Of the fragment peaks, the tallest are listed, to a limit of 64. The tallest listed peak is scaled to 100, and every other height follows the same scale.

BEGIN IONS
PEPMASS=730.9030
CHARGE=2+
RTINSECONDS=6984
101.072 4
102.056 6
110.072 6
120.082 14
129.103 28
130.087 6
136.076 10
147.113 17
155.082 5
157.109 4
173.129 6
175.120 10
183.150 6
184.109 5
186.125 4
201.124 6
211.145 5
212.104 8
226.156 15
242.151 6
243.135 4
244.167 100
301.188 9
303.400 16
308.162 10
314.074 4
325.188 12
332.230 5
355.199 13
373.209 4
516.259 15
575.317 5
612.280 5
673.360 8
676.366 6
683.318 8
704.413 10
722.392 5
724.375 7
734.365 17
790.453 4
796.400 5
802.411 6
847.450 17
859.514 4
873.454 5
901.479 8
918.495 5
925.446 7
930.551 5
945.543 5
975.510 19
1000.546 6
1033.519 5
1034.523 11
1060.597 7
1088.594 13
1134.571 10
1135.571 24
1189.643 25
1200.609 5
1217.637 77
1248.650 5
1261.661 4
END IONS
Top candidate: RPFDFAIQLEPK (99%)
Modifications: none
Elemental formula: C69H105N17O18
Intensity explained: 59%
Backbone bonds with an ion: 7 of 11
Source protein: Large ribosomal subunit protein mL44 (mRpL44, Q7K141)
Residues: 318-329
Organism: Drosophila melanogaster
Observed mass: 1459.791 Da
Interpreted peaks: 101.072 (imm. Q); 102.056 (imm. E); 120.082 (imm. F); 129.103 (y1-H2O); 130.087 (y1-NH3); 147.113 (y1); 226.156 (y2-H2O); 242.151 (int(IQ)); 243.135 (int(LE)); 244.167 (y2); 355.199 (y3-H2O); 373.209 (y3); 516.259 (b4); 722.392 (parent-NH3++); 734.365 (b6); 847.450 (b7); 945.543 (y8); 975.510 (b8); 1060.597 (a9); 1088.594 (b9); 1189.643 (a10); 1200.609 (b10-NH3); 1217.637 (b10)

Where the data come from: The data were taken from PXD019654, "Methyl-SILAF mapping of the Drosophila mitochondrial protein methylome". Species of origin: Drosophila melanogaster. Protease for the digest: trypsin. Fragmentation was done with HCD.